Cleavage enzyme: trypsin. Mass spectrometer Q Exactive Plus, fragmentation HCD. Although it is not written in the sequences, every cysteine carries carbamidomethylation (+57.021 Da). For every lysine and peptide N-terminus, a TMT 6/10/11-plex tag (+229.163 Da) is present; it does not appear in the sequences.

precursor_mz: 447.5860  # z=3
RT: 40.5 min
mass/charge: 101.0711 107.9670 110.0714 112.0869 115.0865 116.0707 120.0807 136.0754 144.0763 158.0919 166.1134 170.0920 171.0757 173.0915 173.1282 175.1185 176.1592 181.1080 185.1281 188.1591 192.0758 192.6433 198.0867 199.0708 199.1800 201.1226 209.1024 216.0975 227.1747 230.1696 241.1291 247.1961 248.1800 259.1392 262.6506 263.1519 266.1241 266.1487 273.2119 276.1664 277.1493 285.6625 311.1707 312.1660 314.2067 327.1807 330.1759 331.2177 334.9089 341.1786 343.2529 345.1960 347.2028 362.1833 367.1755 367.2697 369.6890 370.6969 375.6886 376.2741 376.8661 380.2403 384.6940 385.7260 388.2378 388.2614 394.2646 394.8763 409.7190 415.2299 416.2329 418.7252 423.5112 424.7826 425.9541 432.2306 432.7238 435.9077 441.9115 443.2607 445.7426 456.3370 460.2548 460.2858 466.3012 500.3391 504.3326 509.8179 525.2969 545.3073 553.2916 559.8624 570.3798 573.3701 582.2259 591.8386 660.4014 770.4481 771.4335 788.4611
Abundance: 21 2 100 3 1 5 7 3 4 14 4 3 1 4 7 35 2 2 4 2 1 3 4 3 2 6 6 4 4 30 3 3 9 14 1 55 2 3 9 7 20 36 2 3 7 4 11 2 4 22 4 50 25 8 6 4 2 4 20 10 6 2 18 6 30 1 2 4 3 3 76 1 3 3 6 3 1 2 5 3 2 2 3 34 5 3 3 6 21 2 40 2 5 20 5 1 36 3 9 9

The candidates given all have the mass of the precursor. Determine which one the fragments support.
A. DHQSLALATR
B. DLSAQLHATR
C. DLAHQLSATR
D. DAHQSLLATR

The answer is DAHQSLLATR, option D. For the b and y ions, the match counts are 5 for A, 5 for B, 4 for C and 13 for D.

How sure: 99%
Assigned peaks: 110.0714 Imm-H; 416.2329 b2; 345.1960 b1; 553.2916 b3; 660.4014 y6; 175.1185 y1; 460.2858 y4; 388.2378 a2; 230.1696 intact tag; 347.2028 y3; 341.1786 b4 2+; 525.2969 a3; 101.0711 Imm-Q; 573.3701 y5; 375.6886 b5-H2O 2+; 277.1493 b3 2+; 384.6940 b5 2+; 158.0919 y1-NH3; 259.1392 y2-NH3; 330.1759 y3-NH3; 788.4611 y7; 771.4335 y7-NH3; 276.1664 y2; 173.1282 int SL-CO; 314.2067 int SLL; 385.7260 y7-H2O 2+; 209.1024 int AH; 201.1226 int SL; 441.9115 precursor-NH3 3+; 185.1281 int LA; 216.0975 int QS; 198.0867 int QS-H2O; 227.1747 int LL; 173.0915 int AT; 443.2607 y4-NH3; 112.0869 Imm-R-NH3; 770.4481 y7-H2O; 432.2306 b6-H2O 2+; 199.1800 int LL-CO; 181.1080 int AH-CO; 266.1241 int HQ; 432.7238 b6-NH3 2+